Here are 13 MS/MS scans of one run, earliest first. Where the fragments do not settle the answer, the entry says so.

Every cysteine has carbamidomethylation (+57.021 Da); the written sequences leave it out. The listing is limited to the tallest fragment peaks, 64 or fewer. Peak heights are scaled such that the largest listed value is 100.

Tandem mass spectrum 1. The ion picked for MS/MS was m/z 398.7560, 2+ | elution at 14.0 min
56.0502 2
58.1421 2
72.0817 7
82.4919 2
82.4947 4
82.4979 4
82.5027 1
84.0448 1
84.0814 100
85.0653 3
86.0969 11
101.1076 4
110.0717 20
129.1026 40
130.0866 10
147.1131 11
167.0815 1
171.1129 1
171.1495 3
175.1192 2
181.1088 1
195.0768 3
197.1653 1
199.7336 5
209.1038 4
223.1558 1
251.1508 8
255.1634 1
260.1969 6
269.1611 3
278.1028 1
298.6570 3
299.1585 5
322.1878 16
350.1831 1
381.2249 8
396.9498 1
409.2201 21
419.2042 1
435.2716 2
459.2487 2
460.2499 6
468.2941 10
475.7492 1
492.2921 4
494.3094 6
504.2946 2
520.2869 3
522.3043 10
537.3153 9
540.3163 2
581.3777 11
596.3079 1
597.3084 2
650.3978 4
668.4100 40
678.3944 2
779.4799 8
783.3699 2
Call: KSIAHLK (strong)
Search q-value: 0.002
Ion assignments:
- imm K-NH3, 84.0814
- y1-H2O, 129.1026
- y6, 668.4100
- internal SIAH, 409.2201
- imm H, 110.0717
- internal IAH, 322.1878
- y5, 581.3777
- y1, 147.1131
- imm L/I, 86.0969
- y1-NH3, 130.0866
- y4, 468.2941
- b5, 537.3153
- y2, 260.1969
- b6, 650.3978
- a1, 101.1076
- b5++, 269.1611
- b5-NH3, 520.2869
- internal IAHL, 435.2716

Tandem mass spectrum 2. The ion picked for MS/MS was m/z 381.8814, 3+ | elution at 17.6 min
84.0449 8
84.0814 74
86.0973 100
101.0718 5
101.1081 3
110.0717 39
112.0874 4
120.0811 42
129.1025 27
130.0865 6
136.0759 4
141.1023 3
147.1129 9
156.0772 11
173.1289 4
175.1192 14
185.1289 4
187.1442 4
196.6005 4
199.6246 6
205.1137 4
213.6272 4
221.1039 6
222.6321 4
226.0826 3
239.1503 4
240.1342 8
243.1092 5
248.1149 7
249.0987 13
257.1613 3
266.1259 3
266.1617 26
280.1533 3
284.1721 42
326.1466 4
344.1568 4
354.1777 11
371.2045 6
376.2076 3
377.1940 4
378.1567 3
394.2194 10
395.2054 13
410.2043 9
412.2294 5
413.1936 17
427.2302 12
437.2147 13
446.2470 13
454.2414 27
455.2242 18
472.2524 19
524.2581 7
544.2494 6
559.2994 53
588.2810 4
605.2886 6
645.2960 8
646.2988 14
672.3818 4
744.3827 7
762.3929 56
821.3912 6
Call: KQNTLFQHK (very strong)
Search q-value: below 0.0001
Source protein: MinD/ParA family protein (FUT82_06140, A0A0B7GVC9)
Ion assignments:
- imm L/I, 86.0973
- imm K-NH3, 84.0814
- y4, 559.2994
- b2-H2O++, 120.0811
- y2, 284.1721
- imm H, 110.0717
- b4-H2O, 454.2414
- y1-H2O, 129.1025
- y2-H2O, 266.1617
- b4, 472.2524
- b4-NH3, 455.2242
- internal FQH, 413.1936
- y3-NH3, 395.2054
- b3-NH3, 354.1777
- y3-H2O, 394.2194
- y1, 147.1129
- b2-NH3, 240.1342
- imm Q-NH3, 84.0449
- b3, 371.2045
- y1-NH3, 130.0865
- imm Q, 101.0718
- y3, 412.2294
- internal QN, 243.1092
- internal QNT, 344.1568
- y5, 672.3818
- internal QNT-H2O, 326.1466
- b2-H2O, 239.1503
- parent-NH3+++, 376.2076
- a1, 101.1081
- internal QH, 266.1259
- b2, 257.1613
- y4++, 280.1533

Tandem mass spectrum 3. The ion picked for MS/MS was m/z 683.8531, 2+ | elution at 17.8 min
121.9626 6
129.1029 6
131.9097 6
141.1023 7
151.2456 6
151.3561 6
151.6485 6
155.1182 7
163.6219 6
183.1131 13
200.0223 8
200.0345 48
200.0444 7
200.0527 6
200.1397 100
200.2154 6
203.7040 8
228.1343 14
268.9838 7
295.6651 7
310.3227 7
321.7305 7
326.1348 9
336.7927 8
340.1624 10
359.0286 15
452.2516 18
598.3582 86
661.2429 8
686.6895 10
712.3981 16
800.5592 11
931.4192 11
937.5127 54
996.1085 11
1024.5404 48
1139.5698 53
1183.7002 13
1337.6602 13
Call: NIDSPQNPPEKK (strong)
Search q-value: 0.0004
Ion assignments:
- a2, 200.1397
- y5, 598.3582
- y8, 937.5127
- y10, 1139.5698
- y9, 1024.5404
- internal PPEK, 452.2516
- y6, 712.3981
- b2, 228.1343
- internal PQN, 340.1624
- b3-NH3, 326.1348
- y1-H2O, 129.1029

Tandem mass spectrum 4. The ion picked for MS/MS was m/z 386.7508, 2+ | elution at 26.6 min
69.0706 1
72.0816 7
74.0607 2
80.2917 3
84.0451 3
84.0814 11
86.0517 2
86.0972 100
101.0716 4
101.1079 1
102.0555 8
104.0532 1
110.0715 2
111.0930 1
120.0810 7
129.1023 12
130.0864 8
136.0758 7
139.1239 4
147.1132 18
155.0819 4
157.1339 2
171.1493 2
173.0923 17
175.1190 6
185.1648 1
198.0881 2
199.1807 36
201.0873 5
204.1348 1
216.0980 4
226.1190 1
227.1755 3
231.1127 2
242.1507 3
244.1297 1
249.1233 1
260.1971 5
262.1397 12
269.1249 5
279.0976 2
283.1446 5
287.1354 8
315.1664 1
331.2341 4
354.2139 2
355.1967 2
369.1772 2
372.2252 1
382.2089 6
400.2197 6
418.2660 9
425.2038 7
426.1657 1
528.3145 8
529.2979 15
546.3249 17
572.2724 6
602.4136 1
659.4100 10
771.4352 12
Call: LIQSAIK (very strong)
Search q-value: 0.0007
Source protein: Tetratricopeptide repeat protein (FUT82_11740, A0A0B7H223)
Ion assignments:
- imm L/I, 86.0972
- a2, 199.1807
- y1, 147.1132
- y5, 546.3249
- y5-NH3, 529.2979
- y1-H2O, 129.1023
- imm K-NH3, 84.0814
- y6, 659.4100
- y4, 418.2660
- y5-H2O, 528.3145
- internal QSA, 287.1354
- y1-NH3, 130.0864
- internal IQSA, 400.2197
- y2, 260.1971
- internal QSA-H2O, 269.1249
- internal QS, 216.0980
- imm Q, 101.0716
- y3, 331.2341
- b2, 227.1755
- internal IQ, 242.1507
- imm Q-NH3, 84.0451
- internal QS-H2O, 198.0881
- imm K, 101.1079

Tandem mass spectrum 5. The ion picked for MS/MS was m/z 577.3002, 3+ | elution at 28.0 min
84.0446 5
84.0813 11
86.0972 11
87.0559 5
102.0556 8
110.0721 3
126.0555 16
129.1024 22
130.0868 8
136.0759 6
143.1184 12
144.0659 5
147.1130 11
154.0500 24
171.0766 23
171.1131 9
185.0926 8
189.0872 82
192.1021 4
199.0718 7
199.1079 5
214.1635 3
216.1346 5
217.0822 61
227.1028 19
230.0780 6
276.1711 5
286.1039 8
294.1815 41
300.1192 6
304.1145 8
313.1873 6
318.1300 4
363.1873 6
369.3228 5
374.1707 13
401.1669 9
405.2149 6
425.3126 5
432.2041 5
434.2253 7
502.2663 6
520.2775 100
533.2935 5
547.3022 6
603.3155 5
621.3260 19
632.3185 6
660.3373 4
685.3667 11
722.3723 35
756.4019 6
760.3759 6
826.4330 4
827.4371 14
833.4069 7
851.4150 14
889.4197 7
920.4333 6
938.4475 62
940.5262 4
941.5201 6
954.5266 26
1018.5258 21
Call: VADNPSKPGM(ox)LAVATDK (strong)
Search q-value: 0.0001
Ion assignments:
- y10-CH4SO, 954.5266
- y1-H2O, 129.1024
- y10, 1018.5258
- a2, 143.1184
- imm K-NH3, 84.0813
- imm L/I, 86.0972
- y1, 147.1130
- b2, 171.1131
- y1-NH3, 130.0868
- y4, 434.2253
- b8++, 405.2149
- y3, 363.1873
- imm N, 87.0559
- y5, 533.2935
Likely also present: SESETTPEFK [z=2] - b2 217.0822, y2 294.1815, b3 304.1145, y4 520.2775, y5 621.3260, y6 722.3723, y7 851.4150, y8 938.4475

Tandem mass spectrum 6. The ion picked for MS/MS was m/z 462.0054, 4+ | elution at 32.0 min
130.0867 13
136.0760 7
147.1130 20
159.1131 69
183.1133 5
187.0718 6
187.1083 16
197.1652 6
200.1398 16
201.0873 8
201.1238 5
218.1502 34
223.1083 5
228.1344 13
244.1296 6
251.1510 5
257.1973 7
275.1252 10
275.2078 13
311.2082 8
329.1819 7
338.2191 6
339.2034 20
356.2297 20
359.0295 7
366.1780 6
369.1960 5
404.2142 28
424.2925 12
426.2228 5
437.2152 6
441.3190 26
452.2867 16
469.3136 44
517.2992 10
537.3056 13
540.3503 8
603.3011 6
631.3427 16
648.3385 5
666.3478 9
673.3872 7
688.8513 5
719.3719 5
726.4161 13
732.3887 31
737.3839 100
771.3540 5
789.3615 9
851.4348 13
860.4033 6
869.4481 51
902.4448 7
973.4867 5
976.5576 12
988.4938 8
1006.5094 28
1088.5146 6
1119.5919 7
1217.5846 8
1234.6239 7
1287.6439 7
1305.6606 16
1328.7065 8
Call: KLNIAADIHHTNIGEAK (very strong)
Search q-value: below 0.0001
Source protein: PTS sugar transporter subunit IIB (FUT82_11200, A0A0B7GUK2)
Ion assignments:
- y8, 869.4481
- b4, 469.3136
- y2, 218.1502
- y7, 732.3887
- y4, 404.2142
- y9, 1006.5094
- a4, 441.3190
- y1, 147.1130
- b3-NH3, 339.2034
- b3, 356.2297
- y12, 1305.6606
- y2-H2O, 200.1398
- b4-NH3, 452.2867
- y6, 631.3427
- y8-H2O, 851.4348
- y1-NH3, 130.0867
- b7, 726.4161
- internal LN, 228.1344
- b9, 976.5576
- y5, 517.2992
- internal HH, 275.1252
- b12, 1328.7065
- b5, 540.3503
- y9-H2O, 988.4938
- internal EA, 201.0873
- y11-NH3, 1217.5846
- y10, 1119.5919
- y11, 1234.6239
- y3-H2O, 329.1819
- y12-H2O, 1287.6439
- internal ADIH, 437.2152
- internal AD, 187.0718
- b3-H2O, 338.2191
- internal DIH, 366.1780
- y13++, 688.8513
- y2-NH3, 201.1238
- internal IH, 251.1510
- y8-H2O++, 426.2228

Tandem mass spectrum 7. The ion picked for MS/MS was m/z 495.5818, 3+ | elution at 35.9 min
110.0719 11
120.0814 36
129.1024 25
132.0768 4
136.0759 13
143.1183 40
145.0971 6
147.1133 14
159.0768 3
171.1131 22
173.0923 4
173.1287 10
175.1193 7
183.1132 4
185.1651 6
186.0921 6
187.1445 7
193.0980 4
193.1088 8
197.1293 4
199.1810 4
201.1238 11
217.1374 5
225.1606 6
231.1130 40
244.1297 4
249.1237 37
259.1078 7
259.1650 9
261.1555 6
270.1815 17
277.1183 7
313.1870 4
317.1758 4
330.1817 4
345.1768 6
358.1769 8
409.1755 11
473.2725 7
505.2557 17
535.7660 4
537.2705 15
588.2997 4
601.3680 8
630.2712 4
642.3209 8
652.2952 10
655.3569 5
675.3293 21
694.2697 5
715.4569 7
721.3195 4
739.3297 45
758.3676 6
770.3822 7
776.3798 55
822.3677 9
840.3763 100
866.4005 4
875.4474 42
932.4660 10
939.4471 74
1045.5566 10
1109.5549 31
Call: EFVGIVTSDKM(ox)DK (moderate); else EFVGLVTSDKM(ox)DK (very weak)
The I/L forms fit the peaks equally well.
Ion assignments (first sequence):
- y7, 840.3763
- y8, 939.4471
- y7-CH4SO, 776.3798
- y6, 739.3297
- y8-CH4SO, 875.4474
- internal GI-CO, 143.1183
- a2, 249.1237
- imm F, 120.0814
- y10, 1109.5549
- y1-H2O, 129.1024
- internal GI, 171.1131
- y6-CH4SO, 675.3293
- internal VGI, 270.1815
- y4, 537.2705
- y1, 147.1133
- internal VT, 201.1238
- y3, 409.1755
- internal VT-CO, 173.1287
- y5, 652.2952
- y10-CH4SO, 1045.5566
- y7-H2O, 822.3677
- b3-H2O, 358.1769
- b2-H2O, 259.1078
- b2, 277.1183
- y4-CH4SO, 473.2725
- y3-CH4SO, 345.1768
- y5-CH4SO, 588.2997
- y6-H2O, 721.3195
- y2-H2O, 244.1297
- internal VT-H2O, 183.1132

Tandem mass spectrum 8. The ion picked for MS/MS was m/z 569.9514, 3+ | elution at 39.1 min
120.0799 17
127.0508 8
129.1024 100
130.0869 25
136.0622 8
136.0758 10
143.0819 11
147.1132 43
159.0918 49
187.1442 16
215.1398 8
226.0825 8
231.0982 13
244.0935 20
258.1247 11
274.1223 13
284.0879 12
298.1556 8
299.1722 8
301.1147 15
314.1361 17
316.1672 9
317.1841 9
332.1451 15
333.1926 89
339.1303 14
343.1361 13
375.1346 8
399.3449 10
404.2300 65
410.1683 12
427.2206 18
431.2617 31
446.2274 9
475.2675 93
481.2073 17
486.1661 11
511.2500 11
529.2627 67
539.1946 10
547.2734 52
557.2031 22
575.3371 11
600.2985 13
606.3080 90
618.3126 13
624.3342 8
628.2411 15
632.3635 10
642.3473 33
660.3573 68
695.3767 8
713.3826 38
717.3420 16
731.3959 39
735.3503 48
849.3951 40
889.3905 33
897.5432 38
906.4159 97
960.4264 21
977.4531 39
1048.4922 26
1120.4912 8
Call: SKTETIAAGNEMAAWK (very strong)
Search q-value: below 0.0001
Ion assignments:
- y1-H2O, 129.1024
- y8, 906.4159
- y4, 475.2675
- y5, 606.3080
- y2, 333.1926
- b6, 660.3573
- b5-H2O, 529.2627
- y3, 404.2300
- b5, 547.2734
- y6, 735.3503
- y1, 147.1132
- y7, 849.3951
- y9, 977.4531
- b7, 731.3959
- b7-H2O, 713.3826
- y8-NH3, 889.3905
- b6-H2O, 642.3473
- y10, 1048.4922
- y1-NH3, 130.0869
- y9-NH3, 960.4264
- internal NE, 244.0935
- internal TET-H2O, 314.1361
- y6-H2O, 717.3420
- internal TI-CO, 187.1442
- internal TET, 332.1451
- internal GNE, 301.1147
- internal MAA, 274.1223
- internal TE, 231.0982
- internal AA, 143.0819
- internal AW, 258.1247
- a6, 632.3635
- y2-NH3, 316.1672
- b3, 317.1841
- b4, 446.2274
- b3-H2O, 299.1722
- internal NE-H2O, 226.0825
- internal NEM, 375.1346
- internal TI, 215.1398

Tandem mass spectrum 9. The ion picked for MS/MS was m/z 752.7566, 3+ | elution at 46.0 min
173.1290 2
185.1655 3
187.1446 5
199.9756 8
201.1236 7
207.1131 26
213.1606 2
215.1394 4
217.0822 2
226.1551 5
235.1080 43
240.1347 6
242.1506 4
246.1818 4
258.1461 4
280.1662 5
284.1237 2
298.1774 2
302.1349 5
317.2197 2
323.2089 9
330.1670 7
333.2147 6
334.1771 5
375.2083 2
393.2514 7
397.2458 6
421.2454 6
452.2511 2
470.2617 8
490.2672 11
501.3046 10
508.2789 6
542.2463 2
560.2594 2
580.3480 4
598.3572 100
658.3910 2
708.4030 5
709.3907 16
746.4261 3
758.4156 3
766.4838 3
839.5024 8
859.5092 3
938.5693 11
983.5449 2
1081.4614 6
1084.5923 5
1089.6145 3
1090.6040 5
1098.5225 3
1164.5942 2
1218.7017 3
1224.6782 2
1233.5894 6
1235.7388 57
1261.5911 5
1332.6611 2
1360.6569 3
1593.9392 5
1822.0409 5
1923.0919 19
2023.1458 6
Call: YAVTLDTEKPSIVIQPPKEK (strong)
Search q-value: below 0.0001
Ion assignments:
- y5, 598.3572
- y11, 1235.7388
- b2, 235.1080
- a2, 207.1131
- y17, 1923.0919
- b13++, 709.3907
- y8, 938.5693
- y4, 501.3046
- internal PPK, 323.2089
- y7, 839.5024
- internal VT, 201.1236
- internal TLD, 330.1670
- internal PSIV, 397.2458
- y16, 1822.0409
- y14, 1593.9392
- y6-H2O, 708.4030
- internal KP, 226.1551
- internal TL-CO, 187.1446
- b3, 334.1771
- internal PSI-H2O, 280.1662
- internal TL, 215.1394
- y4-H2O++, 242.1506
- y5-H2O, 580.3480
- y2-H2O, 258.1461
- internal IV-CO, 185.1655
- y11-NH3, 1218.7017
- internal PPKE, 452.2511
- internal PSI, 298.1774
- internal VT-CO, 173.1290
- internal IV, 213.1606
- internal DT, 217.0822

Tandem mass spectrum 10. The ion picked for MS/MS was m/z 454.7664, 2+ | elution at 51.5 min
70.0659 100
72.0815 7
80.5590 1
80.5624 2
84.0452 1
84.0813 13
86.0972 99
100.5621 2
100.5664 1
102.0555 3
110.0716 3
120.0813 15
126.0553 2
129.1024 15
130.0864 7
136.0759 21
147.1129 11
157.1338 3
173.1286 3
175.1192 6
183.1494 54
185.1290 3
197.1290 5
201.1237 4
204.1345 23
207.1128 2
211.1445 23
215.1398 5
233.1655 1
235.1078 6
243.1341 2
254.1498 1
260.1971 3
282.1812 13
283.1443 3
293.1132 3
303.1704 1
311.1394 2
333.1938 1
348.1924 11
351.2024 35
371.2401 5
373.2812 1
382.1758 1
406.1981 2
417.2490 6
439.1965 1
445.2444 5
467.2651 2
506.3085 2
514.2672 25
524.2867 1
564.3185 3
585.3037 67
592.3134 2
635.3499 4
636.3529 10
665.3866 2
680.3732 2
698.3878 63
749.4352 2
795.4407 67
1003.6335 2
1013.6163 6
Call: LPLAYFGK (very strong)
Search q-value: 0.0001
Source protein: ABC transporter ATP-binding protein (FUT82_14275, A0A0B7GXR8)
Ion assignments:
- imm P, 70.0659
- imm L/I, 86.0972
- y7, 795.4407
- y5, 585.3037
- y6, 698.3878
- a2, 183.1494
- y3, 351.2024
- y4, 514.2672
- b2, 211.1445
- y2, 204.1345
- imm Y, 136.0759
- imm F, 120.0813
- y1-H2O, 129.1024
- imm K-NH3, 84.0813
- internal PLA, 282.1812
- y1, 147.1129
- internal LAY, 348.1924
- y1-NH3, 130.0864
- internal AY, 235.1078
- internal PLAY, 445.2444
- internal LA, 185.1290
- internal YF-CO, 283.1443
- internal LA-CO, 157.1338
- internal AY-CO, 207.1128
- internal YF, 311.1394
- internal PLAYF, 592.3134
- internal AYF, 382.1758
- y3-H2O, 333.1938
- internal AYFG, 439.1965

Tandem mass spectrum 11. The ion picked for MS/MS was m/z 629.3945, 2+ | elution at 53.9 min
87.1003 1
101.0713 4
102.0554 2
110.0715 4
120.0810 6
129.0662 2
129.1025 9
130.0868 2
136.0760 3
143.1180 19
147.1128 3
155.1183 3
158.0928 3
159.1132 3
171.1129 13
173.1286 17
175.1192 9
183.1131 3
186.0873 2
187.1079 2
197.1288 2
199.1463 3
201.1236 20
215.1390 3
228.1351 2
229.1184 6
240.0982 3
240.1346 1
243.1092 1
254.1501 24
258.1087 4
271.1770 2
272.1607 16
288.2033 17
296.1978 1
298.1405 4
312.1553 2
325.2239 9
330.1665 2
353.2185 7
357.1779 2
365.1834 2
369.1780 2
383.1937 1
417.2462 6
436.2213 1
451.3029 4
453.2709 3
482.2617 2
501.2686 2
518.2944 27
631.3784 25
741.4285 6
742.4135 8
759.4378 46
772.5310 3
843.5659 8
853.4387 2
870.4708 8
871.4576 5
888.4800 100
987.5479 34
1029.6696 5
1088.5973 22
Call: DISVAALTVLKK (strong)
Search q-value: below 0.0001
Source protein: glycerophosphodiester phosphodiesterase (glpQ, A0AAE6IW36)
Ion assignments:
- a2, 201.1236
- y1-H2O, 129.1025
- y8, 843.5659
- b2, 229.1184
- y10, 1029.6696
- b3-H2O, 298.1405
- y1, 147.1128
- y7, 772.5310
- y1-NH3, 130.0868

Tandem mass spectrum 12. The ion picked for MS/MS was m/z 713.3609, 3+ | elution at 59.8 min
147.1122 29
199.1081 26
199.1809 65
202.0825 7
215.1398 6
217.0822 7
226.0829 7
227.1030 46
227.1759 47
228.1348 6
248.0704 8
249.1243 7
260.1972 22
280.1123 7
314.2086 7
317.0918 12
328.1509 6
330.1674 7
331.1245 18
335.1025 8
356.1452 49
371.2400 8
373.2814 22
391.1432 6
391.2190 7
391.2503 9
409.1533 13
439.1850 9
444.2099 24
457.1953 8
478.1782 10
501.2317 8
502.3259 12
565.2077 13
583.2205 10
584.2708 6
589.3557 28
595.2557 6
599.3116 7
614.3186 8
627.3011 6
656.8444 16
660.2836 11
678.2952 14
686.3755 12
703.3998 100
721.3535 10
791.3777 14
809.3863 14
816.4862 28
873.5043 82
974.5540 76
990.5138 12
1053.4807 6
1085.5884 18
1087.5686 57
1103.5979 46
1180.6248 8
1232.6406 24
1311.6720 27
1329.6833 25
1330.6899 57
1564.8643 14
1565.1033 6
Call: ILSSCFTPEETGINSELIK (very strong)
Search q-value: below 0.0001
Source protein: V-type ATP synthase beta chain (atpB, A0A0B7GT84)
Ion assignments:
- y6, 703.3998
- y8, 873.5043
- y9, 974.5540
- a2, 199.1809
- internal PEE, 356.1452
- b2, 227.1759
- y10, 1103.5979
- internal PE, 227.1030
- y1, 147.1122
- y7, 816.4862
- y5, 589.3557
- y12-H2O, 1311.6720
- internal TP, 199.1081
- y12, 1329.6833
- internal INSE, 444.2099
- y11, 1232.6406
- y2, 260.1972
- y3, 373.2814
- y10-H2O, 1085.5884
- internal NSE, 331.1245
- b7-H2O, 791.3777
- b7, 809.3863
- internal CFT, 409.1533
- y4, 502.3259
- y6-NH3, 686.3755
- internal SSC-H2O, 317.0918
- internal TPEE, 457.1953
- internal SC, 248.0704
- internal SSC, 335.1025
- internal SE, 217.0822
- internal NS, 202.0825
- b3, 314.2086
- internal FT, 249.1243
- internal SEL, 330.1674
- internal PEETGI, 627.3011
- internal TPE, 328.1509
- internal IN, 228.1348
- internal CFT-H2O, 391.1432

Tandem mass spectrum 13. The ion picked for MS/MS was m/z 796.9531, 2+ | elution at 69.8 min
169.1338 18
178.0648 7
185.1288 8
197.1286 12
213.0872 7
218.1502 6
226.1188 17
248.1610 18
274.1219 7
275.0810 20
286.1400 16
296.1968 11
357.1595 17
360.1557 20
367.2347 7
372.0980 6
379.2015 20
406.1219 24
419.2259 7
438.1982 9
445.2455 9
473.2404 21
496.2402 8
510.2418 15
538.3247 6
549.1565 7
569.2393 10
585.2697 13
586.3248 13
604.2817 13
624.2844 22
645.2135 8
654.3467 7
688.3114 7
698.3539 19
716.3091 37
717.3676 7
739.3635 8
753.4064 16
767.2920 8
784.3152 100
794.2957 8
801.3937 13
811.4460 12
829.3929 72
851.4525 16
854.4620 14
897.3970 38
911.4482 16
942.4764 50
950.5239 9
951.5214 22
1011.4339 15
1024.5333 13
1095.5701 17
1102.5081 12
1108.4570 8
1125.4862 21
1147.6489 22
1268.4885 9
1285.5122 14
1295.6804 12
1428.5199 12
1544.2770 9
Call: ALLSLALISYETGNK (strong)
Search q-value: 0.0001
Source protein: Tetratricopeptide repeat protein (FUT82_15070, A0A0B7GWD4)
Ion assignments:
- y10, 1095.5701
- y8, 911.4482
- y9, 1024.5333
- y12, 1295.6804
- b2, 185.1288
- y4, 419.2259
- b4-H2O, 367.2347
Likely also present: GDLVPLKADEVTPVVIEIYDAK [z=3] - y2 218.1502, b3 286.1400, y4 496.2402, y7 851.4525, y8 950.5239

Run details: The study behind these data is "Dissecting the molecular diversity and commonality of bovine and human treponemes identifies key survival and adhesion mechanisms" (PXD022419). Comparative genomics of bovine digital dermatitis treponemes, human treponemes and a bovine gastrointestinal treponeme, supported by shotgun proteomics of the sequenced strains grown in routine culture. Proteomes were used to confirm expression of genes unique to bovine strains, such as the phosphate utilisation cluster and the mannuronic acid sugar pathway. Sample details: organism: Treponema phagedenis; material: cell pellet. Digestion of the proteins employed trypsin. Acquired on Q Exactive.